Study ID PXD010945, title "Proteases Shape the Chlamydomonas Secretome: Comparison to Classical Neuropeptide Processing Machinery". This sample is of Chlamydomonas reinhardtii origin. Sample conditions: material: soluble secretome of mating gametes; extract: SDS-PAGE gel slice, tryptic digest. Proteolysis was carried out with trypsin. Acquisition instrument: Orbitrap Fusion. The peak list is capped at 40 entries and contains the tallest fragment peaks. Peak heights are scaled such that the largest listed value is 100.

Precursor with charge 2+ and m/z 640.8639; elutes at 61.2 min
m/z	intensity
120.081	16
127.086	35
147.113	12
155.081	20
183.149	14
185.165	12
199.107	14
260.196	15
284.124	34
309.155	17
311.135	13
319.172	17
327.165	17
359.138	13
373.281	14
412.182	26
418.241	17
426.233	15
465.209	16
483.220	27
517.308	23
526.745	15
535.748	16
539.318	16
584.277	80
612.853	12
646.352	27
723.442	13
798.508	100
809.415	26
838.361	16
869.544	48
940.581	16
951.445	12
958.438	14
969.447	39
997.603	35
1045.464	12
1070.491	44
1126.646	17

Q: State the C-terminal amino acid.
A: Lysine (K)

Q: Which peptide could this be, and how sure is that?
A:
1. GPEGAAPQTVLIK [firm]

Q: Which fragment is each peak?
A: {"127.086": "a2", "147.113": "y1", "155.081": "b2", "260.196": "y2", "284.124": "b3", "309.155": "internal PQT-18", "327.165": "internal PQT", "373.281": "y3", "412.182": "b5", "426.233": "internal PQTV", "465.209": "b6-18", "483.220": "b6", "539.318": "internal PQTVL", "798.508": "y7", "869.544": "y8", "940.581": "y9", "997.603": "y10", "1126.646": "y11"}

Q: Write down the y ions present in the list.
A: y1, y2, y3, y7, y8, y9, y10 and y11.

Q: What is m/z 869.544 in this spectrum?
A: Peak m/z 869.544 -> y8: the last 8 residues (APQTVLIK), charge 1+.

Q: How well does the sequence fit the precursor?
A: The computed m/z is 640.8641; the error is therefore -0.3 ppm.